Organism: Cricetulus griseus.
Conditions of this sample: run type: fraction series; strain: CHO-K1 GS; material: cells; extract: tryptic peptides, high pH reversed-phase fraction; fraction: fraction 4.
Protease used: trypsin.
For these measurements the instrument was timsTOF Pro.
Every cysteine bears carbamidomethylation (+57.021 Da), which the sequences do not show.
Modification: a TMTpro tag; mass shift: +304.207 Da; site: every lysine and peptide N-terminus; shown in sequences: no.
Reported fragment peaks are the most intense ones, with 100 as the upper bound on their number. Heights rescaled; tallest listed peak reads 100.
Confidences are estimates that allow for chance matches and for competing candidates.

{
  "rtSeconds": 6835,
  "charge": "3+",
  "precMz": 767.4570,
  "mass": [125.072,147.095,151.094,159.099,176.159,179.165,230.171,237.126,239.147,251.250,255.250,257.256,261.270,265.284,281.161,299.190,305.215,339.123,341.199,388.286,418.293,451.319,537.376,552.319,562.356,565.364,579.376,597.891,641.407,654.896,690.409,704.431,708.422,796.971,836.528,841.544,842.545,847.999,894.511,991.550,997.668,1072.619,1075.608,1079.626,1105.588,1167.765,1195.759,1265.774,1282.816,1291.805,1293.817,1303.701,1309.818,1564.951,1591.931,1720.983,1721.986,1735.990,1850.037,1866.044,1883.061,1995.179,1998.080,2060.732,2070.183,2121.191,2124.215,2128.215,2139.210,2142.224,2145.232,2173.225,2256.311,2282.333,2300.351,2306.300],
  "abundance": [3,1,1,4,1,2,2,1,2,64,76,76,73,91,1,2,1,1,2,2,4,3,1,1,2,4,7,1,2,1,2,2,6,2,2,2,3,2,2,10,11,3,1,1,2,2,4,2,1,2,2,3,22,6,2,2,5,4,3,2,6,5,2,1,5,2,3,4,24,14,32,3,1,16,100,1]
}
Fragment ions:
mz,ion
451.319,y1
579.376,y2
708.422,y3
894.511,y4
991.550,y5
1105.588,y6
1303.701,y8
1735.990,y9
1883.061,y10
418.293,b1
565.364,b2
997.668,b3
1195.759,b5
1309.818,b6
796.971,b8²⁺
1721.986,b9
1850.037,b10
562.356,y2-NH3
690.409,y3-H2O
1866.044,y10-NH3
1291.805,b6-H2O
537.376,a2
1167.765,a5
2300.351,precursor
305.215,tag ion
Best hit: LFKPTNPWEQK
Assignment confidence: 0.90
Modifications: only the fixed ones
Calculated mass: 2299.3510 Da
Precursor error: -0.8 ppm
Share of listed intensity explained: 27%
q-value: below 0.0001
Protein match: ATP synthase F(0) complex subunit 8 (MT-ATP8, P14414)
Location: 44-54
Protein's organism: Cricetulus griseus
Residues the ladder does not order: P4-T5